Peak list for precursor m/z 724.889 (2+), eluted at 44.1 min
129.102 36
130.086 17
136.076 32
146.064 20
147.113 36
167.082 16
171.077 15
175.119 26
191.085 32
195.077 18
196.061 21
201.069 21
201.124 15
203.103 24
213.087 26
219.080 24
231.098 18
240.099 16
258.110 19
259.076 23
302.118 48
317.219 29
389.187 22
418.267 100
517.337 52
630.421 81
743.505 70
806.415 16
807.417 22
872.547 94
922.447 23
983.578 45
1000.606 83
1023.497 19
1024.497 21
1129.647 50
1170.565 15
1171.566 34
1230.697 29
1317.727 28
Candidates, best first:
1. MSTEQEILVTGIK (confidence 99%)
Calculated mass: 1447.7592 Da
Intensity explained: 77%
Residues the ladder does not order: G11-I12
Assigned peaks:
y1 +K 147.113
y3 +GI 317.219
y4 +T 418.267
y5 +V 517.337
y6 +L 630.421
y7 +I 743.505
y8 +E 872.547
y9 +Q 1000.606
y10 +E 1129.647
y11 +T 1230.697
y12 +S 1317.727
b2 +MS 219.080
y1-H2O 129.102
y1-NH3 130.086
y9-NH3 983.578
b2-H2O 201.069
b3-H2O 302.118
b11-H2O 1171.566
a2 191.085
internal-VT 201.124
internal-TE-CO 203.103
internal-TE-H2O 213.087
internal-TE 231.098
internal-EQ-H2O 240.099
internal-EQ 258.110

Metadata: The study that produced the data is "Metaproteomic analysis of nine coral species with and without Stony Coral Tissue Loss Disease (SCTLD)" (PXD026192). The sample: organism: Pseudodiploria strigosa; material: coral nubbin (tissue with skeleton). Proteolytic enzyme: trypsin. The spectra were recorded on Orbitrap Fusion Lumos.